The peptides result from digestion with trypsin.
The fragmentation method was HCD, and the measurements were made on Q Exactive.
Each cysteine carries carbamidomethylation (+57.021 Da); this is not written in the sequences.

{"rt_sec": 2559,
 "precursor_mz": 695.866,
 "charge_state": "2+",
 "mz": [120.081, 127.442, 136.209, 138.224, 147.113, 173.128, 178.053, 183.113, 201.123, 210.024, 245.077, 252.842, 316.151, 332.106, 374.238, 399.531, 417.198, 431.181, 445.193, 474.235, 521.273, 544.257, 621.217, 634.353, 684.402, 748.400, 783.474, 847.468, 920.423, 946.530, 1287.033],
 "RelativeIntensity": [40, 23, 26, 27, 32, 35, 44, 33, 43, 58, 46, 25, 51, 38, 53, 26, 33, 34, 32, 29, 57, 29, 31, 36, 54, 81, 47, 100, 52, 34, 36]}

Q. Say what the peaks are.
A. 147.113 = y1; 173.128 = a2; 183.113 = b2-H2O; 201.123 = b2; 245.077 = int DE; 316.151 = b3; 332.106 = int SDE; 374.238 = y3; 417.198 = a4; 445.193 = b4; 474.235 = int VNIM[+15.9949]; 521.273 = y4; 544.257 = b5; 634.353 = y5; 684.402 = y6-CH4SO; 748.400 = y6; 783.474 = y7-CH4SO; 847.468 = y7; 946.530 = y8

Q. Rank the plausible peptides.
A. LSDEVVNIM[+15.9949]VQK (near certain)

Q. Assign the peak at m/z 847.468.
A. What appears at m/z 847.468 is y7, namely the last 7 residues (VNIMVQK), charge 1+.

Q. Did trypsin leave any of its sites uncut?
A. No, none.

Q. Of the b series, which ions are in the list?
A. b2, b3, b4 and b5.